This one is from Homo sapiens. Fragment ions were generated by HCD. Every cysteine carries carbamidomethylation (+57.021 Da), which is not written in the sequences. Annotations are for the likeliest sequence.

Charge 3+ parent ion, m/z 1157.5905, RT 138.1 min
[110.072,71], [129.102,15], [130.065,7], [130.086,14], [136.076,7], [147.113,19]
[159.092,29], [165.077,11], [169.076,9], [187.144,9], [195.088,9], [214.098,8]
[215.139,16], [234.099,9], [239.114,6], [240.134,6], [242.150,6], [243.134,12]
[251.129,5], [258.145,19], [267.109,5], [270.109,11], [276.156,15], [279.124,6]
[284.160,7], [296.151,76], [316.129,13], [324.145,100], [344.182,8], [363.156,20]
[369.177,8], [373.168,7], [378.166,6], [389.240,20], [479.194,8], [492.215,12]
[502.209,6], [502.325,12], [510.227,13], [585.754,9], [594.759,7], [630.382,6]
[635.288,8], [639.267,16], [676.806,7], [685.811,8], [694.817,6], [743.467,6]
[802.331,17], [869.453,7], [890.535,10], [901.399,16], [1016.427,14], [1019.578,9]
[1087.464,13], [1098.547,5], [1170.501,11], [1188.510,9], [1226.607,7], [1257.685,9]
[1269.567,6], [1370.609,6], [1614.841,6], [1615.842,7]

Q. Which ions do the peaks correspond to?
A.
  147.113 y1
  276.156 y2
  389.240 y3
  502.325 y4
  630.382 y5
  743.467 y6
  890.535 y7
  1019.578 y8
  1257.685 y10
  1614.841 y13
  324.145 b2
  510.227 b3
  639.267 b4
  802.331 b5
  901.399 b6
  1016.427 b7
  1087.464 b8
  1188.510 b9
  594.759 b9^2+
  694.817 b11^2+
  129.102 y1-H2O
  130.086 y1-NH3
  258.145 y2-H2O
  492.215 b3-H2O
  1170.501 b9-H2O
  585.754 b9-H2O^2+
  1269.567 b10-H2O
  635.288 b10-H2O^2+
  1370.609 b11-H2O
  685.811 b11-H2O^2+
  296.151 a2
  187.144 TL-CO internal
  215.139 TL internal
  239.114 TH internal
  242.150 LQ internal
  243.134 LE internal
  267.109 HE internal
  316.129 WE internal
  344.182 TLE internal
  373.168 WW internal
  378.166 YVD internal
  479.194 WEY internal
  502.209 WWE internal
  110.072 immonium H
  136.076 immonium Y
  159.092 immonium W
  1615.842 y13 isotope

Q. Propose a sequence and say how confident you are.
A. HWWEYVDATVTLELLDELTHEFLQILEK [confident]

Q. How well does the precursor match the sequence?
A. m/z (calc) = 1157.5888; error = +1.5 ppm.